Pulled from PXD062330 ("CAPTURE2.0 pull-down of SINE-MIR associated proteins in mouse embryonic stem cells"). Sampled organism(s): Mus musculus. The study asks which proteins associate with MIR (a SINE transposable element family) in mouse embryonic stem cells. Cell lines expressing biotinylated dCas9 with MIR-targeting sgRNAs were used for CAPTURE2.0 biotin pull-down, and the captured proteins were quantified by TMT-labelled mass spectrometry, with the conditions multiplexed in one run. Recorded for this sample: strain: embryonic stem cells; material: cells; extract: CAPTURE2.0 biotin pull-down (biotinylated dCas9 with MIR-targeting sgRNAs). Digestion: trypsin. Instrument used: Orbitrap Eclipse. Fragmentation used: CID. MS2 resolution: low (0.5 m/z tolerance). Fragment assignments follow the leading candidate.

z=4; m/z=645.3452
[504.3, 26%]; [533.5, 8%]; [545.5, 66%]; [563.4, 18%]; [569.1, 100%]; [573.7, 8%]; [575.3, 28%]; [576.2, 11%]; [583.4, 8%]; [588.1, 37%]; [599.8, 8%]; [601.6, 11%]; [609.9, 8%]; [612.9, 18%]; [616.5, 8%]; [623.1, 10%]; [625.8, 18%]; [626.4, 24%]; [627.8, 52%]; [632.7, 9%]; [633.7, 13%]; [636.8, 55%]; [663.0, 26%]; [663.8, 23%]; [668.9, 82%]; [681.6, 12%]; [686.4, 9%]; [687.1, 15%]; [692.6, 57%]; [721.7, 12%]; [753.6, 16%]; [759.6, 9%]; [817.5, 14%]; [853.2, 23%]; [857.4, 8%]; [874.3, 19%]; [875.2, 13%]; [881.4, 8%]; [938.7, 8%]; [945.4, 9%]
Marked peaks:
  504.3 y(4)
  533.5 b(5)²⁺
  545.5 b(11)³⁺
  569.1 b(12)³⁺
  575.3 y(5)
  576.2 y(5) M+1
  588.1 b(13)³⁺
  668.9 b(15)³⁺
  692.6 b(16)³⁺
  753.6 b(10)²⁺
  817.5 y(7) or b(11)²⁺
  853.2 b(12)²⁺
  857.4 y(8)-NH3
  874.3 y(8)
  875.2 y(8) M+1
  881.4 b(13)²⁺
  938.7 b(14)²⁺
  945.4 y(9)
Putative IDs:
1) (tmt)-VHQNK(tmt)PAASNQAGNQASNQR, 99%
Mods: a TMT 6/10/11-plex tag on the N-terminus and a TMT 6/10/11-plex tag on K5
Molecular formula: C100[13C]8H178N36[15N]2O35
Calculated monoisotopic mass: 2577.3526 Da
Precursor error: -0.3 ppm
Matched intensity: 59%
Bond coverage: 8 of 19
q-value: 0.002
Source protein: Zinc finger protein 57 (Zfp57, Q8C6P8)
Location: 189-208
Taxon: Mus musculus
Precursor neutral mass: 2577.352 Da
Residues the ladder does not order: V1-K5, P6-N10, S17-R20